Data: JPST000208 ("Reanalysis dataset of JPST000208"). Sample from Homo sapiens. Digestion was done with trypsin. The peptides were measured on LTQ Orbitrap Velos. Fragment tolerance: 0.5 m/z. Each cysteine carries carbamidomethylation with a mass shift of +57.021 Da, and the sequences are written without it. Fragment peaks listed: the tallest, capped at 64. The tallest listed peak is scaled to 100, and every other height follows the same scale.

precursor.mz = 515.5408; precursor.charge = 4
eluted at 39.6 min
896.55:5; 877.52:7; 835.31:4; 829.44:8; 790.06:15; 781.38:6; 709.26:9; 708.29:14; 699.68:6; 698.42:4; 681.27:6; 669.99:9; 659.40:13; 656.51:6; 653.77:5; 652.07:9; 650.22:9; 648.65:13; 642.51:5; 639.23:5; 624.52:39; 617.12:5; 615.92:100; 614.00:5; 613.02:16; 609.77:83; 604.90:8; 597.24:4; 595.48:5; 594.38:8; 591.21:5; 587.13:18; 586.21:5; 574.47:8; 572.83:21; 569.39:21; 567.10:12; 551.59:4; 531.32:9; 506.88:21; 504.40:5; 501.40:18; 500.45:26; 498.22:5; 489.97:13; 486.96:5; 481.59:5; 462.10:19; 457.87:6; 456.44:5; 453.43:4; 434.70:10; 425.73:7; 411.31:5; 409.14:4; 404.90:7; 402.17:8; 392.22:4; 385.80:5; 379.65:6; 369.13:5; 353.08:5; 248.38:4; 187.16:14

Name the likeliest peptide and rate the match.
TLEHLQLSHDQLLEVKR
Confidence in the match: 99%
Also possible: none in contention

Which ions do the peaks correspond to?
402.17 is y3; 531.32 is y4; 569.39 is y9^2; 613.02 is y10^2; 790.06 is y13^2; 572.83 is y14^3; 615.92 is y15^3; 594.38 is b5; 462.10 is b8^2; 652.07 is b11^2; 708.29 is b12^2; 829.44 is b14^2; 609.77 is y15-H2O^3; 187.16 is a2

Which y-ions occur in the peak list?
y3, y4, y9, y10, y13, y14 and y15.